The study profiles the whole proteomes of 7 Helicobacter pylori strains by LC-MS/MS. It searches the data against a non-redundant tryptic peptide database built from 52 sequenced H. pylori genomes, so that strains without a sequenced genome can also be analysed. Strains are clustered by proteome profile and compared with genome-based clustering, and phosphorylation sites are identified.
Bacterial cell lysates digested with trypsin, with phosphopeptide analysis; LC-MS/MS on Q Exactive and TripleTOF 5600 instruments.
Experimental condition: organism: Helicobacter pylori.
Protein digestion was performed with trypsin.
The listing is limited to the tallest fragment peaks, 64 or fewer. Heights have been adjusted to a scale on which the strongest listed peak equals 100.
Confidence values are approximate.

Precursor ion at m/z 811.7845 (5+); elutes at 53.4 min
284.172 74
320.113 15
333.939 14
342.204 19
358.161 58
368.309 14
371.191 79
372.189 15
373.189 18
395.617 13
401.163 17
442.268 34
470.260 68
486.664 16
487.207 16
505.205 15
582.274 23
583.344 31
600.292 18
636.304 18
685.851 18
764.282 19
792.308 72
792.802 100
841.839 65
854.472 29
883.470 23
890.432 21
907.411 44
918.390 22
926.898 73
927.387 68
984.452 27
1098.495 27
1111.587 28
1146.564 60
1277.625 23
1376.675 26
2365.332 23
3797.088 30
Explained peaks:
| m/z | ion |
|---|---|
| 284.172 | y2 |
| 792.308 | y14²⁺ |
| 841.839 | y15²⁺ |
| 926.898 | y17²⁺ |
| 371.191 | b4 |
| 470.260 | b5 |
| 583.344 | b6 |
| 854.472 | b9 |
| 1146.564 | b11 |
| 1376.675 | b13 |
| 918.390 | y17-NH3²⁺ |
| 442.268 | a5 |
| 342.204 | int. EIV |
| 358.161 | int. LED |
| 487.207 | int. ELED |
Candidate: GAEIVLDGVEYMVLELEDILGIVGSGSC[+57.0215]C[+57.0215]HTNSHDHK picked at isotope +1
Confidence: moderate
Other candidates: GAEIVLDGVEYMVLELEDILGIVGSGSC[+57.0215]C[+57.0215]HTN[+0.9840]SHDHK [very weak]
Neutral mass: 4053.886 Da (M+1 peak)